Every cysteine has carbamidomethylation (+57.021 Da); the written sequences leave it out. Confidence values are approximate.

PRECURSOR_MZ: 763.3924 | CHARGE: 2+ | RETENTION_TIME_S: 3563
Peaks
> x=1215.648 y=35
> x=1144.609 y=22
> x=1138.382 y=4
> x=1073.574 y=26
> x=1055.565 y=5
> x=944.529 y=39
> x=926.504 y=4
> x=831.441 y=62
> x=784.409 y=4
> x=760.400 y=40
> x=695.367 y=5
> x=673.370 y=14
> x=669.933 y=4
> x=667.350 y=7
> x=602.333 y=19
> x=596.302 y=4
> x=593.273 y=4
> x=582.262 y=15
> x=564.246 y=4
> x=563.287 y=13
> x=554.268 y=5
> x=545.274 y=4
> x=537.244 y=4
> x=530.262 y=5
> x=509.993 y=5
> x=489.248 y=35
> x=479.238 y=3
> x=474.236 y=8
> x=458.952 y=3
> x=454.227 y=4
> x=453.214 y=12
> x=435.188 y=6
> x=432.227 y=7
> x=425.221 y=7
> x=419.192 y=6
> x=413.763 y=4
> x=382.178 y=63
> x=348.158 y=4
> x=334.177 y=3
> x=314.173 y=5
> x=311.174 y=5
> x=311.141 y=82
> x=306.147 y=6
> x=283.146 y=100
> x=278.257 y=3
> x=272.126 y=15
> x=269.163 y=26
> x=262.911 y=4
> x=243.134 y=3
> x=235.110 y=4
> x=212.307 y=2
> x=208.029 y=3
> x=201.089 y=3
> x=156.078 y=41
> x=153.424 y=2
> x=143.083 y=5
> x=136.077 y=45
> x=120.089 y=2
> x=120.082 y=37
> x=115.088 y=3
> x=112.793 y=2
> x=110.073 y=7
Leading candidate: FYAAEIASALGYLH
Estimated probability: 99%
PTMs: none; Molecular formula: C73H104N16O20; Calculated monoisotopic mass: 1524.7613 Da; Mass error: +5.9 ppm
Interpreted peaks:
* 156.08 = y1
* 269.16 = y2
* 432.23 = y3
* 489.25 = y4
* 602.33 = y5
* 673.37 = y6
* 760.40 = y7
* 831.44 = y8
* 944.53 = y9
* 1073.57 = y10
* 1144.61 = y11
* 1215.65 = y12
* 311.14 = b2
* 382.18 = b3
* 453.21 = b4
* 582.26 = b5
* 926.50 = y9-18
* 1055.57 = y10-18
* 564.25 = b5-18
* 283.15 = a2
* 425.22 = a4
* 554.27 = a5
* 115.09 = int(AA-28)
* 143.08 = int(AA)
* 201.09 = int(AE)
* 235.11 = int(YA)
* 243.13 = int(EI)
* 272.13 = int(AAE)
* 306.15 = int(YAA)
* 314.17 = int(AEI)
* 334.18 = int(LGY)
* 435.19 = int(YAAE)
* 110.07 = imm H
* 120.08 = imm F
* 136.08 = imm Y

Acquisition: This one is from Homo sapiens. Fragmentation: HCD.